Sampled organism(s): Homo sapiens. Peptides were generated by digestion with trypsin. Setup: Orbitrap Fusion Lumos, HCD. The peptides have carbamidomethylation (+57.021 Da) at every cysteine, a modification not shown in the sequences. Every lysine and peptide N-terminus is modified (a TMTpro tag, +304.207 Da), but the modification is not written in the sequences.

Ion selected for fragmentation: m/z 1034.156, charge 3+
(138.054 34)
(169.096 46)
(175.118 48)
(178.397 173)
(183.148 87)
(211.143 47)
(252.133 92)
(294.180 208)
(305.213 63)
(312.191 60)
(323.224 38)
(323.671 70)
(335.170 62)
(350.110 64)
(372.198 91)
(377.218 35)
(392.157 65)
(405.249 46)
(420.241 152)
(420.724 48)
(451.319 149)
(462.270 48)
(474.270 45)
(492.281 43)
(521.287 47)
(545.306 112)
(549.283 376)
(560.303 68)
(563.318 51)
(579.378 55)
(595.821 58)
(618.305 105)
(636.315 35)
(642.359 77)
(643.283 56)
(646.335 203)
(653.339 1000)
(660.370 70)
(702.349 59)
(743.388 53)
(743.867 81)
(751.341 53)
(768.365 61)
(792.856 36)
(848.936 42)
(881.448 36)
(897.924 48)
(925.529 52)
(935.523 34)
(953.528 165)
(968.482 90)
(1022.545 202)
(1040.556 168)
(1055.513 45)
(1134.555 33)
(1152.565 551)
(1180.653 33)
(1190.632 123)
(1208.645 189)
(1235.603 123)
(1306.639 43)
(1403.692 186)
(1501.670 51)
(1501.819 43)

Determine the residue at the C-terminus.
R, arginine.

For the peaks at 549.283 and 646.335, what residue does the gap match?
Gap 97.052: proline (P), residue mass 97.053.

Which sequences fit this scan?
DEPPPLSPAPLT(ph)PAT(ph)PSSLDPFFSR
Probability correct: 95%
Other possibilities: -

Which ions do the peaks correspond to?
- y5, 653.34
- y10, 1152.57
- b2, 549.28
- b3, 646.34
- b7-H2O, 1022.55
- b9, 1208.65
- y13-H3PO4, 1403.69
- b7, 1040.56
- b6, 953.53
- b1, 420.24
- y11-H3PO4, 1235.60
- b9-H2O, 1190.63
- y11-H3PO4++, 618.31
- y8, 968.48
- internal PL-CO, 183.15
- internal PLT(ph), 392.16
- internal T(ph)PA, 350.11
- whole tag, 305.21
- y6, 768.37
- y13-H3PO4++, 702.35
- b4, 743.39
- y13++, 751.34
- a6, 925.53
- y13, 1501.67
- internal PPLSPA, 563.32
- y16-H3PO4++, 897.92
- y1, 175.12
- internal PL, 211.14
- a2, 521.29
- internal PPPL, 405.25
- internal PA, 169.10
- y9, 1055.51
- b12-H3PO4, 1501.82
- internal PPPLS, 492.28
- y12-H3PO4, 1306.64
- y14-H3PO4++, 792.86
- y7, 881.45
- y5-NH3, 636.32
- y10-H2O, 1134.56
- a9, 1180.65

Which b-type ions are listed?
b1, b2, b3, b4, b6, b7 and b9.

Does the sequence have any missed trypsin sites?
Missed sites: 0.

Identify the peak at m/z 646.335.
That peak, m/z 646.335, is b3: the first 3 residues (DEP), charge 1+.

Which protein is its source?
E3 ubiquitin-protein ligase HUWE1 (HUWE1, Q7Z6Z7), residues 3913 to 3937.